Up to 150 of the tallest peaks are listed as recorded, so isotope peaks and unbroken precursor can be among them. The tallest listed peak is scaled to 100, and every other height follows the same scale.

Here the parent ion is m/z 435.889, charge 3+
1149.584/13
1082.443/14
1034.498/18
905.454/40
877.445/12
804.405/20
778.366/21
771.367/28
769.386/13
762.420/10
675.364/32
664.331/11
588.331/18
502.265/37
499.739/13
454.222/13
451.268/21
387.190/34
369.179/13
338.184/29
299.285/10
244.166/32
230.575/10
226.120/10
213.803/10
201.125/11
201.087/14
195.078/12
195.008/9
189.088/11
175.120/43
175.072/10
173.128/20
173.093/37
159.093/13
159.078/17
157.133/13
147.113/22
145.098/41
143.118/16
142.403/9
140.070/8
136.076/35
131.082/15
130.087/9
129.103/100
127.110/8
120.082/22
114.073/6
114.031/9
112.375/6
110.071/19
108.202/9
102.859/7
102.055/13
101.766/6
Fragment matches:
175.120,y1 +R
338.184,y2 +Y
451.268,y3 +I
588.331,y4 +H
675.364,y5 +S
804.405,y6 +E
905.454,y7 +T
1034.498,y8 +E
201.125,b2 +LS
173.128,a2
244.166,a3
102.055,imm. E
110.071,imm. H
136.076,imm. Y
Top hit: LSAETESHIYR
How sure: 99%
Not ruled out: none close
Calculated monoisotopic mass: 1304.6361 Da
Matched intensity: 33%
Bond coverage: 9 of 10
Protein: Transmembrane reductase CYB561D2 (CYB561D2, O14569)
Protein positions: 3-13
Taxon: Homo sapiens

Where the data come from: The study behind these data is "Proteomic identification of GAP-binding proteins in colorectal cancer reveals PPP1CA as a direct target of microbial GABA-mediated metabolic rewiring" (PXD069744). The sample material stems from Homo sapiens. Sample details: strain: RKO; material: cell lysate; health: colorectal cancer; treatment: glyceraldehyde 3-phosphate. The protease used was trypsin. Spectra were acquired by HCD fragmentation; the instrument was Orbitrap Fusion Lumos.